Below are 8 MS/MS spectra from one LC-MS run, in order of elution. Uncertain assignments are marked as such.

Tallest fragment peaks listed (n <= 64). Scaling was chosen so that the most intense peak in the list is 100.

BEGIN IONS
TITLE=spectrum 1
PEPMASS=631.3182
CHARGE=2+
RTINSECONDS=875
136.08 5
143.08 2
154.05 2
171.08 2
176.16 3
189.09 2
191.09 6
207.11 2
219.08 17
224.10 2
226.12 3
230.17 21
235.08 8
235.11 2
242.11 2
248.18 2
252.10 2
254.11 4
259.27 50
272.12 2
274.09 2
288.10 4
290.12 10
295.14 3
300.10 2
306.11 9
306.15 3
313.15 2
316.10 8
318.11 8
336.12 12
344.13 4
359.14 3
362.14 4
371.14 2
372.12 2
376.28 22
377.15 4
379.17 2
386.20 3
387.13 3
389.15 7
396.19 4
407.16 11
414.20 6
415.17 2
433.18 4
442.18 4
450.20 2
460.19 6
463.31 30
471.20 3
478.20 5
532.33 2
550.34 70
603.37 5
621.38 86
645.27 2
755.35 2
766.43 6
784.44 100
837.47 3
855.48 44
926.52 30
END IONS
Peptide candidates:
1) TSM[Oxidation]AAYASSK[TMT6plex] - 99%
Ion assignments: 376.28 is y1, 463.31 is y2, 550.34 is y3, 621.38 is y4, 784.44 is y5, 855.48 is y6, 926.52 is y7, 189.09 is b2, 336.12 is b3, 407.16 is b4, 478.20 is b5, 532.33 is y3-H2O, 603.37 is y4-H2O, 766.43 is y5-H2O, 837.47 is y6-H2O, 171.08 is b2-H2O, 272.12 is b3-CH4SO, 318.11 is b3-H2O, 389.15 is b4-H2O, 414.20 is b5-CH4SO, 460.19 is b5-H2O, 379.17 is a4, 450.20 is a5, 143.08 is int(AA), 191.09 is int(M[Oxidation]A-CO), 207.11 is int(AY-CO), 219.08 is int(M[Oxidation]A), 235.08 is int(SM[Oxidation]), 235.11 is int(AY), 288.10 is int(SM[Oxidation]A-H2O), 290.12 is int(M[Oxidation]AA), 306.11 is int(SM[Oxidation]A), 306.15 is int(AAY), 377.15 is int(SM[Oxidation]AA), 136.08 is Imm-Y, 230.17 is intact tag

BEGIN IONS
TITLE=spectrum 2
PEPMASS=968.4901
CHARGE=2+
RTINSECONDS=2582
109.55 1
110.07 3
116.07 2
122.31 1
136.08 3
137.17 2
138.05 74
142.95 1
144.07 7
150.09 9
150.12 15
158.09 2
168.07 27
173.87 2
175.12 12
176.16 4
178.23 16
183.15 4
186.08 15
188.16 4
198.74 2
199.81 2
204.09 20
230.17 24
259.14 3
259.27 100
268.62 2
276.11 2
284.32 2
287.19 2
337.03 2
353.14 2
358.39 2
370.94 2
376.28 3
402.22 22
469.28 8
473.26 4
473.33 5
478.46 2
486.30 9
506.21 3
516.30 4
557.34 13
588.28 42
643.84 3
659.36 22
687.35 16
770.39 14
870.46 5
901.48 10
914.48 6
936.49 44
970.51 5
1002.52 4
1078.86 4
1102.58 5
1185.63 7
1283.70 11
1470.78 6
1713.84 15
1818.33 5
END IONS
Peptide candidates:
1) [TMT6plex]-GDADVM[Oxidation]VTGGTEAPLTR at M+1 - 99%
Ion assignments: 175.12 is y1, 486.30 is y4, 557.34 is y5, 901.48 is y9, 1002.52 is y10, 287.19 is b1, 402.22 is b2, 473.26 is b3, 588.28 is b4, 687.35 is b5, 158.09 is y1-NH3, 259.14 is y2-NH3, 469.28 is y4-NH3, 1283.70 is y13-CH4SO, 770.39 is b6-CH4SO, 970.51 is b8-CH4SO, 659.36 is a5, 230.17 is intact tag

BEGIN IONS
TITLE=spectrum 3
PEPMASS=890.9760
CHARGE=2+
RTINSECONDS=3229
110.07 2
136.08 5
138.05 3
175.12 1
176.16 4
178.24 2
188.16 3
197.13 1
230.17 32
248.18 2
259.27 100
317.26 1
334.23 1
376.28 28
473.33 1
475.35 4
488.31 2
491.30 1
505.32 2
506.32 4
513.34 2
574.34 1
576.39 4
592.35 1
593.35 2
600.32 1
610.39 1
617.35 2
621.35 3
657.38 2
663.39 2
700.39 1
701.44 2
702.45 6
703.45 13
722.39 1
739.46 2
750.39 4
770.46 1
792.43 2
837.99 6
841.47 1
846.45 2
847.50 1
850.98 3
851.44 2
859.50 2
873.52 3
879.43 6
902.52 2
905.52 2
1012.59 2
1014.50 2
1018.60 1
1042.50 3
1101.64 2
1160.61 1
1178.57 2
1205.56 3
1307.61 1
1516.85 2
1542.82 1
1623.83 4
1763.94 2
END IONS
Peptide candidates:
1) [TMT6plex]-YK[Succinyl]EEYYTVK[TMT6plex] - 90%
Ion assignments: 376.28 is y1, 475.35 is y2, 576.39 is y3, 739.46 is y4, 902.52 is y5, 1160.61 is y7, 621.35 is b2, 750.39 is b3, 879.43 is b4, 1042.50 is b5, 1205.56 is b6, 593.35 is a2, 722.39 is a3, 851.44 is a4, 1014.50 is a5, 136.08 is Imm-Y, 230.17 is intact tag

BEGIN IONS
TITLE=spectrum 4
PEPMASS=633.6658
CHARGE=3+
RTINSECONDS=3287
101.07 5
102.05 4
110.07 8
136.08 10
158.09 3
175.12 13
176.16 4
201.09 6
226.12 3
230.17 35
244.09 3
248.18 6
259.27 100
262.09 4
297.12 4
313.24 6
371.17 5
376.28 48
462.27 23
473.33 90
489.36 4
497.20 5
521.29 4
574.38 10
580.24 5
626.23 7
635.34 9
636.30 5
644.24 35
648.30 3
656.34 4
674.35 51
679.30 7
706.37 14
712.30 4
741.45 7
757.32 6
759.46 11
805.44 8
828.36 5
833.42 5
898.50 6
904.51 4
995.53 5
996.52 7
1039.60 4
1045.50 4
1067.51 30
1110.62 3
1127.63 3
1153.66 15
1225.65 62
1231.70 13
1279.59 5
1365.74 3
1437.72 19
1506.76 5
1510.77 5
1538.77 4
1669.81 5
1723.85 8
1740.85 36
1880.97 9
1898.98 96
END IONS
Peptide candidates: no reliable match

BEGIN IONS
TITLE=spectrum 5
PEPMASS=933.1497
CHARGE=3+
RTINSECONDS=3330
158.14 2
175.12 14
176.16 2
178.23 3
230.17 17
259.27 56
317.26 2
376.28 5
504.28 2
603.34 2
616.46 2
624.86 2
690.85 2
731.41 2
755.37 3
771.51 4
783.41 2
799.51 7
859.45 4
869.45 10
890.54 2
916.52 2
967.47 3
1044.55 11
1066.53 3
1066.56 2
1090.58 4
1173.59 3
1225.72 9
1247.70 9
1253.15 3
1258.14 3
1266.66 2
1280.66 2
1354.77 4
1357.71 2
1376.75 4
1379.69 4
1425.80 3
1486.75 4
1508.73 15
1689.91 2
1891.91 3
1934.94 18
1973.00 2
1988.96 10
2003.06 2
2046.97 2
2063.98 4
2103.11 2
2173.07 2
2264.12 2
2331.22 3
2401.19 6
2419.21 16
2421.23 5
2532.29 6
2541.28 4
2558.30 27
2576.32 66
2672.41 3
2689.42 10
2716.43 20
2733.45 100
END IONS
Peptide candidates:
1) [TMT6plex]-M[Oxidation]K[TMT6plex]EPTLDEALEGQQQVTVER + a sodium ion in place of a proton (+21.982 Da) (site open) - 90%
Ion assignments: 175.12 is y1, 504.28 is y4, 603.34 is y5, 731.41 is y6, 1044.55 is y9, 1173.59 is y10, 1357.71 is y12, 1508.73 is y13, 1934.94 is y17, 2063.98 is y18, 2421.23 is y19, 2046.97 is y18-NH3, 799.51 is b3-CH4SO, 1225.72 is b7-CH4SO, 1376.75 is b8-CH4SO, 1689.91 is b11-CH4SO, 2003.06 is b14-CH4SO, 2331.22 is b17-CH4SO, 230.17 is intact tag

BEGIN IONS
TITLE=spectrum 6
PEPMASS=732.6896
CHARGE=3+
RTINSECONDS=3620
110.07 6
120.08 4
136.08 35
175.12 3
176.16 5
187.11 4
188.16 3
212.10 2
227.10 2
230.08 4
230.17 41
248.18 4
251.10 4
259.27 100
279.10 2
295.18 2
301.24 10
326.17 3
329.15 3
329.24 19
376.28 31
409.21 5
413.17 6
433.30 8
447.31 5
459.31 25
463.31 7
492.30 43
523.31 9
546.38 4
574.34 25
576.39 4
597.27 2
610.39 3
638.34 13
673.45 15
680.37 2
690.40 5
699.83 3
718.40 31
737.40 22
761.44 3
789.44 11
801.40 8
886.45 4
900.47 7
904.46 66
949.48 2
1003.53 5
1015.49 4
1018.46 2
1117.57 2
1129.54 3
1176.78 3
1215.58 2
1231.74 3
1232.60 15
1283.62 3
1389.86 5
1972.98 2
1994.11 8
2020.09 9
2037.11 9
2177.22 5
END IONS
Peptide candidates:
1) [TMT6plex]-VYPEADVNDYYDM[Oxidation]K[TMT6plex] - 99%
Ion assignments: 376.28 is y1, 523.31 is y2, 638.34 is y3, 801.40 is y4, 597.27 is y7^2, 329.24 is b1, 492.30 is b2, 718.40 is b4, 789.44 is b5, 904.46 is b6, 1003.53 is b7, 1117.57 is b8, 1232.60 is b9, 459.31 is y2-CH4SO, 574.34 is y3-CH4SO, 737.40 is y4-CH4SO, 900.47 is y5-CH4SO, 1015.49 is y6-CH4SO, 1129.54 is y7-CH4SO, 886.45 is b6-H2O, 1215.58 is b9-NH3, 301.24 is a1, 690.40 is a4, 761.44 is a5, 227.10 is int(PE), 230.08 is int(ND), 251.10 is int(DY-CO), 279.10 is int(DY), 329.15 is int(DVN), 413.17 is int(PEAD), 136.08 is Imm-Y, 230.17 is intact tag

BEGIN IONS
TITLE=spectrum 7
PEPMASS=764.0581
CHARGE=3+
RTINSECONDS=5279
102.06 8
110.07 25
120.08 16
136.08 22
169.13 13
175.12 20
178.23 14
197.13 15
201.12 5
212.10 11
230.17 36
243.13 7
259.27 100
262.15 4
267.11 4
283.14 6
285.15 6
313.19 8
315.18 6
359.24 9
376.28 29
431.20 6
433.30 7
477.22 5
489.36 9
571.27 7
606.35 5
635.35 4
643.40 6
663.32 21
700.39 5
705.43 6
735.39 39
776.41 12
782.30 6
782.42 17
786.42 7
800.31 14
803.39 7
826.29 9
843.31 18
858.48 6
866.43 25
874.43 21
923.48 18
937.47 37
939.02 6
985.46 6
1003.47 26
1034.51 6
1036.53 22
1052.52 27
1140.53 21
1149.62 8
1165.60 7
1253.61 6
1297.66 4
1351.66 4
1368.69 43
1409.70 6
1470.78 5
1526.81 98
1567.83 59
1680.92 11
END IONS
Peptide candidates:
1) [TMT6plex]-AFGTEMAVLHEAAEEDLAR at M+1 - 90%
Ion assignments: 175.12 is y1, 359.24 is y3, 803.39 is y7, 874.43 is y8, 1003.47 is y9, 1140.53 is y10, 1253.61 is y11, 606.35 is b4, 735.39 is b5, 866.43 is b6, 937.47 is b7, 1036.53 is b8, 1149.62 is b9, 985.46 is y9-H2O, 102.06 is Imm-E, 110.07 is Imm-H, 120.08 is Imm-F, 230.17 is intact tag

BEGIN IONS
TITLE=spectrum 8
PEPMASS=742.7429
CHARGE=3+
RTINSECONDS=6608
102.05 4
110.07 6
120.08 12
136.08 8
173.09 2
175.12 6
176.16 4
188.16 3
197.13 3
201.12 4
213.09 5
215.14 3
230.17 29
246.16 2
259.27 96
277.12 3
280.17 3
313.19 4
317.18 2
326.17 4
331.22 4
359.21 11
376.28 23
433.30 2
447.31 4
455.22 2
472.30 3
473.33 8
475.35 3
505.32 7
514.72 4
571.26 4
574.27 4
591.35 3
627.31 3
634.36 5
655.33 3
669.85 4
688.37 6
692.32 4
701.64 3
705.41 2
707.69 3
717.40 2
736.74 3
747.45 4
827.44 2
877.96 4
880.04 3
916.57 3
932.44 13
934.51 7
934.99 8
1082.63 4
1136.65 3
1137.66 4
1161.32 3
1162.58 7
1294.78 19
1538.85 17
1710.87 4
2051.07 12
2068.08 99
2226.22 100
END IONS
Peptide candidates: unassigned

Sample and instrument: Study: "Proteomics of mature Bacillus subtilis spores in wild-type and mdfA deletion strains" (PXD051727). The sample originates from Bacillus subtilis PY79. Conditions of this sample: strain: PY79; material: mature spores; extract: high pH reversed-phase peptide fraction; fraction: 2. Proteolytic enzyme: trypsin. Data were collected on Orbitrap Fusion.